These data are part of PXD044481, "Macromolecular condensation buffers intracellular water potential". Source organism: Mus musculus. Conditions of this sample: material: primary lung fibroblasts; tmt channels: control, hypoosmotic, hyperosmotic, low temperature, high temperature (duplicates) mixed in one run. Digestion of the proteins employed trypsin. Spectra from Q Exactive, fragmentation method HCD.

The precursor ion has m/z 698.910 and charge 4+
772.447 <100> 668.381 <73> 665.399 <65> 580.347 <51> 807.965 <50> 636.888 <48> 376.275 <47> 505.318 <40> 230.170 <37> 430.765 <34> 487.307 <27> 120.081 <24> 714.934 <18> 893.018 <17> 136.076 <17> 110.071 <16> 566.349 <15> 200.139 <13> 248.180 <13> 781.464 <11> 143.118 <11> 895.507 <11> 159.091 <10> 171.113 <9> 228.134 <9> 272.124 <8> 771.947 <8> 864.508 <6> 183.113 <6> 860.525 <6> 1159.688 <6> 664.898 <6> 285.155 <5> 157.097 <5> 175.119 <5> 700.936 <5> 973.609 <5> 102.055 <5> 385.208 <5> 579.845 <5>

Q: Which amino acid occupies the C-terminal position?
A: Lysine (K).

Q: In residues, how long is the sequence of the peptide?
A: Length: 19 residues.

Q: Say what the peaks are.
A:
102.06  Imm-E
136.08  Imm-Y
143.12  internal LG-28
157.10  internal GV
159.09  Imm-W
171.11  internal LG
200.14  internal LN-28
228.13  internal LN
230.17  cleaved tag
272.12  internal GVD
285.16  internal GLN
376.28  y1
385.21  internal LGVD
430.77  b4^2
487.31  b5^2
505.32  y2
580.35  b6^2
636.89  b7^2
665.40  b8^2
668.38  y3
714.93  b9^2
772.45  b10^2
781.46  y4
807.97  b11^2
860.53  b4
864.51  b12^2
893.02  b13^2
895.51  y5
973.61  b5
1159.69  b6

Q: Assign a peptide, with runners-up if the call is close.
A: (+229.16)-K(+229.16)GTDLWLGVDALGLNIYEK(+229.16) (high)

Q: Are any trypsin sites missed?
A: Missed after K1; count 1.

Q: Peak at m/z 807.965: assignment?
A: The peak at m/z 807.965 comes from b11^2, that is, the first 11 residues (KGTDLWLGVDA), charge 2+.

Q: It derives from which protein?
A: Ezrin (Ezr, P26040), residues 212 to 230.

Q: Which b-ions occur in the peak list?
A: b4, b5, b6, b7, b8, b9, b10, b11, b12 and b13.